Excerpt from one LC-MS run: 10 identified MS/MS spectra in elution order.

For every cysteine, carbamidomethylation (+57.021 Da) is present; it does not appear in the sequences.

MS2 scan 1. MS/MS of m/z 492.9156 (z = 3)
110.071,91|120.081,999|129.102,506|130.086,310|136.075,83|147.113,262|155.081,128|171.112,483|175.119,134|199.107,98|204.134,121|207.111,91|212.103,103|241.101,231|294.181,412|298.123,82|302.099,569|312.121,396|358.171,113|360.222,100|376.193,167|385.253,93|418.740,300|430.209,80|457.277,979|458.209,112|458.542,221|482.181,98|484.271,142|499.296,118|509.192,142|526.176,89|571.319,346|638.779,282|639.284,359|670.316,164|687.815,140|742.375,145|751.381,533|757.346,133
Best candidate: KNDPTNSFNPGVGK picked at isotope +2
Chance of being right: 0.99
Formula: C63H99N19O22; Bonds covered: 8 of 13; Species: Liquorilactobacillus hordei
Fragment annotation:
110.071,91 ?|120.081,999 Imm-F|129.102,506 y1-H2O|130.086,310 y1-NH3|136.075,83 ?|147.113,262 y1|155.081,128 ?|171.112,483 ?|175.119,134 ?|199.107,98 ?|204.134,121 y2|207.111,91 ?|212.103,103 ?|241.101,231 ?|294.181,412 ?|298.123,82 ?|302.099,569 ?|312.121,396 ?|358.171,113 b3|360.222,100 y4|376.193,167 ?|385.253,93 ?|418.740,300 ?|430.209,80 ?|457.277,979 y5|458.209,112 ?|458.542,221 ?|482.181,98 ?|484.271,142 ?|499.296,118 ?|509.192,142 ?|526.176,89 ?|571.319,346 y6|638.779,282 ?|639.284,359 ?|670.316,164 b6|687.815,140 ?|742.375,145 ?|751.381,533 ?|757.346,133 b7

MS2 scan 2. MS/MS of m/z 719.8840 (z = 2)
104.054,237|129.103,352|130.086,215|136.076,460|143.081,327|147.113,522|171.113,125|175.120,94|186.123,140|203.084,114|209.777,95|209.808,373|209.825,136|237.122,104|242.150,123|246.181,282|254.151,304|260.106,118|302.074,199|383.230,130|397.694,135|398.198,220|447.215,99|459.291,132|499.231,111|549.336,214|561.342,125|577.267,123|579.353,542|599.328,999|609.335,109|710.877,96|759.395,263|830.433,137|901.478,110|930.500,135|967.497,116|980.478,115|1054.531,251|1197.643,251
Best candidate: ASLLSHAGQN(+0.98)NVVK
Chance of being right: 0.98
Formula: C61H103N19O21; Bonds covered: 7 of 13; Species: Liquorilactobacillus hordei
Fragment annotation:
104.054,237 ?|129.103,352 y1-H2O|130.086,215 y1-NH3|136.076,460 ?|143.081,327 ?|147.113,522 y1|171.113,125 ?|175.120,94 ?|186.123,140 ?|203.084,114 ?|209.777,95 ?|209.808,373 ?|209.825,136 ?|237.122,104 ?|242.150,123 ?|246.181,282 y2|254.151,304 b3-H2O|260.106,118 ?|302.074,199 ?|383.230,130 ?|397.694,135 ?|398.198,220 ?|447.215,99 ?|459.291,132 y4|499.231,111 ?|549.336,214 ?|561.342,125 ?|577.267,123 ?|579.353,542 ?|599.328,999 ?|609.335,109 b6|710.877,96 precursor-H2O^2+|759.395,263 y7|830.433,137 y8|901.478,110 ?|930.500,135 ?|967.497,116 y9|980.478,115 b10|1054.531,251 y10|1197.643,251 ?

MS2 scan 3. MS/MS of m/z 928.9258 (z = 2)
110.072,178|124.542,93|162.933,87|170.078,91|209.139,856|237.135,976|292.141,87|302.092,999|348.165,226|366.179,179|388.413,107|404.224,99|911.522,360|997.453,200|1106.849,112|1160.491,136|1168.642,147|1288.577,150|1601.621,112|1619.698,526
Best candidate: HVETTQYYNNAMTAGR picked at isotope +1
Chance of being right: 0.90
Formula: C78H118N24O27S; Bonds covered: 5 of 15; Species: Liquorilactobacillus hordei
Fragment annotation:
110.072,178 Imm-H|124.542,93 ?|162.933,87 ?|170.078,91 ?|209.139,856 a2|237.135,976 b2|292.141,87 ?|302.092,999 ?|348.165,226 b3-H2O|366.179,179 b3|388.413,107 ?|404.224,99 y4|911.522,360 ?|997.453,200 y9|1106.849,112 ?|1160.491,136 ?|1168.642,147 ?|1288.577,150 y11|1601.621,112 ?|1619.698,526 y14

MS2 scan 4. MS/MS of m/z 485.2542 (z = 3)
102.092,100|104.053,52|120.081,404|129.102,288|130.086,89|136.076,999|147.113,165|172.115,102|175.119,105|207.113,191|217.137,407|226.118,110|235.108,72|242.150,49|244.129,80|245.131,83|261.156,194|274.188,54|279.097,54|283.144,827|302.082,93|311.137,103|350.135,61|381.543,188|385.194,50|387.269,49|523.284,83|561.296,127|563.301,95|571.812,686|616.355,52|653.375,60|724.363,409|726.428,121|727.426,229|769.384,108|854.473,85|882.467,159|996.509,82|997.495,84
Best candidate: YFPGTRDELLNK picked at isotope +1
Chance of being right: 0.90
Formula: C66H101N17O20; Bonds covered: 4 of 11; Species: Liquorilactobacillus hordei
Fragment annotation:
102.092,100 ?|104.053,52 ?|120.081,404 Imm-F|129.102,288 y1-H2O|130.086,89 y1-NH3|136.076,999 Imm-Y|147.113,165 y1|172.115,102 ?|175.119,105 ?|207.113,191 ?|217.137,407 ?|226.118,110 ?|235.108,72 ?|242.150,49 ?|244.129,80 y2-NH3|245.131,83 ?|261.156,194 y2|274.188,54 ?|279.097,54 ?|283.144,827 a2|302.082,93 ?|311.137,103 b2|350.135,61 ?|381.543,188 y10^3+|385.194,50 ?|387.269,49 ?|523.284,83 y9^2+|561.296,127 ?|563.301,95 y10-NH3^2+|571.812,686 y10^2+|616.355,52 ?|653.375,60 ?|724.363,409 ?|726.428,121 ?|727.426,229 ?|769.384,108 ?|854.473,85 ?|882.467,159 ?|996.509,82 ?|997.495,84 ?

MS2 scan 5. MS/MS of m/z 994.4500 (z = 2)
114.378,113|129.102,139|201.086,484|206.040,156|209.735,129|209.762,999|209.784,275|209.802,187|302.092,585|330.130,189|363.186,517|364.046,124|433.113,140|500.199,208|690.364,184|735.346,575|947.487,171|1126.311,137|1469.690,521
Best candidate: AEETSPDM(+15.99)YASVDLVTDK picked at isotope +1
Chance of being right: 0.90
Formula: C83H131N19O35S; Bonds covered: 6 of 17; Species: Liquorilactobacillus hordei
Fragment annotation:
114.378,113 ?|129.102,139 y1-H2O|201.086,484 b2|206.040,156 ?|209.735,129 ?|209.762,999 ?|209.784,275 ?|209.802,187 ?|302.092,585 ?|330.130,189 b3|363.186,517 y3|364.046,124 ?|433.113,140 ?|500.199,208 b5-H2O|690.364,184 y6|735.346,575 y13^2+|947.487,171 y9|1126.311,137 ?|1469.690,521 y13

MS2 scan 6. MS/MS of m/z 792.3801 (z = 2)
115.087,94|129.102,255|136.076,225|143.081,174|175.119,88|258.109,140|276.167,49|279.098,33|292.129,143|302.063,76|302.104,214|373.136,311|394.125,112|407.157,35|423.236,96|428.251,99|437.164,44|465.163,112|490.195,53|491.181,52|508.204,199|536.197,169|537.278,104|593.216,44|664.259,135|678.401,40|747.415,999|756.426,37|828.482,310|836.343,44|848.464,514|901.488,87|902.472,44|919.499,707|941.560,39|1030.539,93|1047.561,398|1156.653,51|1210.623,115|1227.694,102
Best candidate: AADDYQATPLNFTR picked at isotope +1
Chance of being right: 0.99
Formula: C69H103N19O24; Bonds covered: 11 of 13
Fragment annotation:
115.087,94 a2|129.102,255 ?|136.076,225 Imm-Y|143.081,174 b2|175.119,88 y1|258.109,140 b3|276.167,49 y2|279.098,33 internal DY|292.129,143 internal YQ|302.063,76 ?|302.104,214 ?|373.136,311 b4|394.125,112 internal DDY|407.157,35 internal DYQ|423.236,96 y3|428.251,99 ?|437.164,44 ?|465.163,112 internal ADDY|490.195,53 ?|491.181,52 ?|508.204,199 a5|536.197,169 b5|537.278,104 y4|593.216,44 ?|664.259,135 b6|678.401,40 ?|747.415,999 y6|756.426,37 ?|828.482,310 ?|836.343,44 b8|848.464,514 y7|901.488,87 y8-H2O|902.472,44 y8-NH3|919.499,707 y8|941.560,39 ?|1030.539,93 y9-NH3|1047.561,398 y9|1156.653,51 ?|1210.623,115 y10|1227.694,102 ?

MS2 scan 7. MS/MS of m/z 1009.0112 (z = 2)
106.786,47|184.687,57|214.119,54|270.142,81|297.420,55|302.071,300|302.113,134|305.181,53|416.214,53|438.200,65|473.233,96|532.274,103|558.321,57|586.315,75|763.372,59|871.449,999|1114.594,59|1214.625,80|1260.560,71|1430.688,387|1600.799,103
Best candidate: SSLQGISETEIPLEQEQK picked at isotope +1
Chance of being right: 0.90
Formula: C85H142N22O34; Bonds covered: 6 of 17; Species: Liquorilactobacillus hordei
Fragment annotation:
106.786,47 ?|184.687,57 ?|214.119,54 ?|270.142,81 b3-H2O|297.420,55 ?|302.071,300 ?|302.113,134 ?|305.181,53 ?|416.214,53 b4|438.200,65 ?|473.233,96 b5|532.274,103 y4|558.321,57 a6|586.315,75 b6|763.372,59 ?|871.449,999 y7|1114.594,59 ?|1214.625,80 y10|1260.560,71 ?|1430.688,387 y12|1600.799,103 y14

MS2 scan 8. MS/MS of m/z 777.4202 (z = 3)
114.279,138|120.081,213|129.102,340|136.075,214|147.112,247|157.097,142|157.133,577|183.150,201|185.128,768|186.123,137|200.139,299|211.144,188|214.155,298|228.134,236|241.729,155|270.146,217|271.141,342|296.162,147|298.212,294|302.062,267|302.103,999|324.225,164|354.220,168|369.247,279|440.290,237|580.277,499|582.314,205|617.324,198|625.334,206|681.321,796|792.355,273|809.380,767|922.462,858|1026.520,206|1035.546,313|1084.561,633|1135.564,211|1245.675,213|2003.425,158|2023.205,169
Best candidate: AILAAAQETNTPILIQTSM(+15.99)GAAK picked at isotope +1
Chance of being right: 0.99
Formula: C100H173N27O34S; Bonds covered: 11 of 22; Species: Liquorilactobacillus hordei
Fragment annotation:
114.279,138 ?|120.081,213 ?|129.102,340 y1-H2O|136.075,214 ?|147.112,247 y1|157.097,142 ?|157.133,577 a2|183.150,201 internal PI-CO|185.128,768 b2|186.123,137 ?|200.139,299 y2-H2O|211.144,188 internal PI|214.155,298 ?|228.134,236 ?|241.729,155 ?|270.146,217 ?|271.141,342 internal AAQ|296.162,147 ?|298.212,294 b3|302.062,267 ?|302.103,999 ?|324.225,164 internal PIL|354.220,168 ?|369.247,279 b4|440.290,237 b5|580.277,499 y6|582.314,205 ?|617.324,198 y7-CH4SO|625.334,206 ?|681.321,796 y7|792.355,273 y8-NH3|809.380,767 y8|922.462,858 y9|1026.520,206 ?|1035.546,313 y10|1084.561,633 b11|1135.564,211 ?|1245.675,213 y12|2003.425,158 ?|2023.205,169 ?

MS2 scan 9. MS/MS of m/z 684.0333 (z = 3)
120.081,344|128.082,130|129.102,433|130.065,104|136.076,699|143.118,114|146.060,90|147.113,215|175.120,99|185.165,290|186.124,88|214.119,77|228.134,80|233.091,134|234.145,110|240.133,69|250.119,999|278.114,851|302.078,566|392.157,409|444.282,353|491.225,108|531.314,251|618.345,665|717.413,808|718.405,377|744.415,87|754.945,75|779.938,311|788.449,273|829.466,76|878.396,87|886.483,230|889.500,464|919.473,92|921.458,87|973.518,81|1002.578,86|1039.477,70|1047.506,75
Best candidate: NYNVAVEKELTAVSSPLSK picked at isotope +1
Chance of being right: 0.99
Formula: C90H149N23O31; Bonds covered: 13 of 18; Species: Liquorilactobacillus hordei
Fragment annotation:
120.081,344 ?|128.082,130 ?|129.102,433 y1-H2O|130.065,104 ?|136.076,699 Imm-Y|143.118,114 ?|146.060,90 ?|147.113,215 y1|175.120,99 ?|185.165,290 ?|186.124,88 internal NV-CO|214.119,77 internal NV|228.134,80 ?|233.091,134 ?|234.145,110 y2|240.133,69 ?|250.119,999 a2|278.114,851 b2|302.078,566 ?|392.157,409 b3|444.282,353 y4|491.225,108 b4|531.314,251 y5|618.345,665 y6|717.413,808 y7|718.405,377 ?|744.415,87 y14^2+|754.945,75 ?|779.938,311 y15^2+|788.449,273 y8|829.466,76 y16^2+|878.396,87 ?|886.483,230 ?|889.500,464 y9|919.473,92 ?|921.458,87 ?|973.518,81 ?|1002.578,86 y10|1039.477,70 ?|1047.506,75 b9

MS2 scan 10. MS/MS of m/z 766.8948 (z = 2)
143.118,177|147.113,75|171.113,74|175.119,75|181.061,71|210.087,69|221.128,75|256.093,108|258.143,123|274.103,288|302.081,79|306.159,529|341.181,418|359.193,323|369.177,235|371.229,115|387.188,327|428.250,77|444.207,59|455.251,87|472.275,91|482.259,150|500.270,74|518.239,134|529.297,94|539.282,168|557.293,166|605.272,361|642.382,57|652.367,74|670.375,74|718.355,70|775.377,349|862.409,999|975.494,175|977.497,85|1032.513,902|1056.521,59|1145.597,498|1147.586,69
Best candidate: ESGILGISGISPDMR picked at isotope +1
Chance of being right: 0.99
Formula: C64H110N18O23S; Bonds covered: 11 of 14; Species: Liquorilactobacillus hordei
Fragment annotation:
143.118,177 internal GI-CO|147.113,75 ?|171.113,74 internal GI|175.119,75 y1|181.061,71 ?|210.087,69 ?|221.128,75 ?|256.093,108 b3-H2O|258.143,123 internal SGI|274.103,288 b3|302.081,79 ?|306.159,529 y2|341.181,418 ?|359.193,323 a4|369.177,235 b4-H2O|371.229,115 internal SGIL|387.188,327 b4|428.250,77 ?|444.207,59 ?|455.251,87 ?|472.275,91 a5|482.259,150 b5-H2O|500.270,74 b5|518.239,134 y4|529.297,94 a6|539.282,168 b6-H2O|557.293,166 b6|605.272,361 y5|642.382,57 a7|652.367,74 b7-H2O|670.375,74 b7|718.355,70 y6|775.377,349 y7|862.409,999 y8|975.494,175 y9|977.497,85 ?|1032.513,902 y10|1056.521,59 ?|1145.597,498 y11|1147.586,69 ?

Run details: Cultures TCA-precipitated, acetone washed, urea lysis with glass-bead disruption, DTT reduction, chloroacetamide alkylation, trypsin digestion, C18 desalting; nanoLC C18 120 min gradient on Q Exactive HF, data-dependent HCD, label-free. Sample details: organism: Liquorilactobacillus hordei; strain: TMW 1.1822; material: whole culture cells; treatment: none (single culture); time: 10 hour; medium: water kefir medium. Digested with trypsin. The mass spectrometer used was Q Exactive HF, with HCD as the fragmentation method.